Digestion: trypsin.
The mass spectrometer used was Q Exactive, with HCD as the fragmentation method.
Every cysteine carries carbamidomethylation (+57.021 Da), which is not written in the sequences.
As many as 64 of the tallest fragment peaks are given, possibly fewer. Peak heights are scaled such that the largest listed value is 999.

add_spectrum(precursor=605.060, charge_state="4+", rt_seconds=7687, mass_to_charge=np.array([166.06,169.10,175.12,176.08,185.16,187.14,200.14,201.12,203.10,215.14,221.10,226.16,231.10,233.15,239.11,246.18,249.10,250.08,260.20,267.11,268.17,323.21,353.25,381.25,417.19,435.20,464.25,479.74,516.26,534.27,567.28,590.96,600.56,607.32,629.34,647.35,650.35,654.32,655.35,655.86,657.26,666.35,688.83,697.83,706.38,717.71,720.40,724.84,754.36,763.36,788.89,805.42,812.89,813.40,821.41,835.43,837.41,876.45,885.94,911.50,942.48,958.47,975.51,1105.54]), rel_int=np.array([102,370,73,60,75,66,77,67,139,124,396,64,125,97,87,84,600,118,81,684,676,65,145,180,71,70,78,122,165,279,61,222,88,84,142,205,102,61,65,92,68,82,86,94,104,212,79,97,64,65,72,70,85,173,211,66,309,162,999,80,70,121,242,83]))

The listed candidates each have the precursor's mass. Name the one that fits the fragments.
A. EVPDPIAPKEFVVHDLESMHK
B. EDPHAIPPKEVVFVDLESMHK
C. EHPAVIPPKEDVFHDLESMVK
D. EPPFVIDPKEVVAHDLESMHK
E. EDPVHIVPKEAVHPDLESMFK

Option C. Tally of matched b and y ions: 0 for A, 4 for B, 19 for C, 1 for D and 1 for E.

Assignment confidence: near certain
Peak identities: 169.10 [int. PA], 226.16 [int. PK], 239.11 [a2], 246.18 [y2], 249.10 [b2-H2O], 267.11 [b2], 268.17 [int. PAV], 323.21 [int. PPK], 381.25 [int. PAVI], 417.19 [b4-H2O], 435.20 [b4], 464.25 [y4], 479.74 [y8++], 516.26 [b5-H2O], 534.27 [b5], 567.28 [int. PPKED], 590.96 [y15+++], 600.56 [precursor-H2O++++], 607.32 [b11++], 629.34 [b6-H2O], 647.35 [b6], 666.35 [int. PPKEDV], 706.38 [y6], 717.71 [y19+++], 724.84 [y12++], 788.89 [y13++], 821.41 [y7], 837.41 [y14++], 885.94 [y15++], 942.48 [y16++], 958.47 [y8], 1105.54 [y9]